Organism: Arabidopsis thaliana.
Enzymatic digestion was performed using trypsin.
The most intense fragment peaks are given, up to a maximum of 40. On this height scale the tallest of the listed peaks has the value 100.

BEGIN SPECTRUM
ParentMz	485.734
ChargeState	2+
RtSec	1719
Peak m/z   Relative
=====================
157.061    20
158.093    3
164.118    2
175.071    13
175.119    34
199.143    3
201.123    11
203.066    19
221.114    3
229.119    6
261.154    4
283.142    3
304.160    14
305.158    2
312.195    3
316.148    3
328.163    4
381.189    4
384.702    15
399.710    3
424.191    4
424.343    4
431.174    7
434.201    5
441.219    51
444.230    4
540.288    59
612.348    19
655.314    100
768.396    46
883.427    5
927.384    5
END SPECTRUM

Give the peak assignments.
158.093: y(1)-NH3
175.071: a(2)
175.119: y(1)
201.123: int(DL-CO)
203.066: b(2)
229.119: int(DL)
304.160: y(2)
316.148: b(3)
328.163: y(5)++
384.702: y(6)++
424.191: y(3)-NH3
431.174: b(4)
441.219: y(3)
540.288: y(4)
655.314: y(5)
768.396: y(6)
883.427: y(7)

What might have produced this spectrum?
{"SDLDVHER": "high"}

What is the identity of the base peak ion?
At m/z 655.314: y(5), corresponding to the last 5 residues (DVHER), charge 1+.

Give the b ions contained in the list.
b2, b3 and b4.

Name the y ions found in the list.
y1, y2, y3, y4, y5, y6 and y7.

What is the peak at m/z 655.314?
The peak at m/z 655.314 belongs to y(5), i.e. the last 5 residues (DVHER), charge 1+.